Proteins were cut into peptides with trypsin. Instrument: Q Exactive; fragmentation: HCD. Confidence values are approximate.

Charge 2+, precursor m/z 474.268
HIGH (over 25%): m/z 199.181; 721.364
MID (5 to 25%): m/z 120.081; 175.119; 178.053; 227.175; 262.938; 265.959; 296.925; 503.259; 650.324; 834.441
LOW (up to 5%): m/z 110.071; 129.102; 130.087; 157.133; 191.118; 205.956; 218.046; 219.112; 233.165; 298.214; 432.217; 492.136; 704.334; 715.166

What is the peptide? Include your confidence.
{"LIAFAQER": "firm, 99%"}

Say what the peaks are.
{"175.119": "y1", "432.217": "y3", "503.259": "y4", "650.324": "y5", "721.364": "y6", "834.441": "y7", "227.175": "b2", "298.214": "b3", "704.334": "y6-NH3", "199.181": "a2", "191.118": "internal-AF-CO", "219.112": "internal-AF", "120.081": "Imm-F"}